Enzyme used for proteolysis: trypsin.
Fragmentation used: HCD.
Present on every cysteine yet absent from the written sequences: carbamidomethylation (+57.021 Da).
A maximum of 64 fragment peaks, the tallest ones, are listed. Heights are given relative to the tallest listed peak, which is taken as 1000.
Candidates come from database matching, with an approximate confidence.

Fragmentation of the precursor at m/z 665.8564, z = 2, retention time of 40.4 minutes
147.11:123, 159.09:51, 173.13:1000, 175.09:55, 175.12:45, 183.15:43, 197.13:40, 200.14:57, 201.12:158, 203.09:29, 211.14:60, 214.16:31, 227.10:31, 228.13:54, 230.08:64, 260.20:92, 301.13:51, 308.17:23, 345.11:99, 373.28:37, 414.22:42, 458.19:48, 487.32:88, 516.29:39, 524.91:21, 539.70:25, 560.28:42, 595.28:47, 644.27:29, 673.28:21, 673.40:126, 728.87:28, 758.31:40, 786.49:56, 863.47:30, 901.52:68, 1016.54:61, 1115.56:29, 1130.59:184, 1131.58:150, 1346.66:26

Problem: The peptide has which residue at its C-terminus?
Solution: K, lysine.

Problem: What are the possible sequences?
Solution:
  SINDDIWNILK (0.99)

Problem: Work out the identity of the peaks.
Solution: 147.11 = y1 | 260.20 = y2 | 373.28 = y3 | 487.32 = y4 | 673.40 = y5 | 786.49 = y6 | 901.52 = y7 | 1016.54 = y8 | 1130.59 = y9 | 201.12 = b2 | 173.13 = a2 | 200.14 = internal IN-CO | 228.13 = internal IN | 230.08 = internal ND | 301.13 = internal WN | 345.11 = internal NDD | 414.22 = internal IWN | 458.19 = internal INDD | 159.09 = immonium W

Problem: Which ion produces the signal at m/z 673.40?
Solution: m/z 673.40 represents y5, namely the last 5 residues (WNILK), charge 1+.

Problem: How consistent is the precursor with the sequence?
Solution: Referenced to the computed m/z of 665.8537, the error is +4.0 ppm.

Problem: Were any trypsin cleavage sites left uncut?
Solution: There are none.

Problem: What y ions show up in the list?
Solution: y1, y2, y3, y4, y5, y6, y7, y8 and y9.